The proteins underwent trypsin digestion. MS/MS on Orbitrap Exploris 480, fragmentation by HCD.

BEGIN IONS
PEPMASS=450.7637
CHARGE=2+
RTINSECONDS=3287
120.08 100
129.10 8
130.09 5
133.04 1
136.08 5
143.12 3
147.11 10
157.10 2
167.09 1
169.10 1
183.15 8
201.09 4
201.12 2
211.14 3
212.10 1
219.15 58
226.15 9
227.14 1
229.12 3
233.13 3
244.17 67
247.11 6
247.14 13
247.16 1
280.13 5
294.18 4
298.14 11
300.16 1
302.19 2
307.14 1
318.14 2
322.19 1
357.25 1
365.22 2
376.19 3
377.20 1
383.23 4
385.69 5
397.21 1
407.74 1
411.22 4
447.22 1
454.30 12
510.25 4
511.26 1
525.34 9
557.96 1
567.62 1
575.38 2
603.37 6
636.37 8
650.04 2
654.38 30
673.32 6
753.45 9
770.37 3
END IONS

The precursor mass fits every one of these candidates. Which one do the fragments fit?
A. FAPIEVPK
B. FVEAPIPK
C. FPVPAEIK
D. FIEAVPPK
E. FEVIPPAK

Choose B, FVEAPIPK.

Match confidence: 99%
Peak identities: y1 (147.11), y2 (244.17), y3 (357.25), y4 (454.30), y5 (525.34), y6 (654.38), y7 (753.45), b2 (247.14), b3 (376.19), b4 (447.22), y1-H2O (129.10), y1-NH3 (130.09), y2-H2O (226.15), y2-NH3 (227.14), y6-H2O (636.37), a2 (219.15), internal AP (169.10), internal PI-CO (183.15), internal EA (201.09), internal VE-CO (201.12), internal PI (211.14), internal VE (229.12), internal EAP-H2O (280.13), internal EAP (298.14), internal VEA (300.16), internal VEAP (397.21), internal EAPI (411.22), Imm-F (120.08)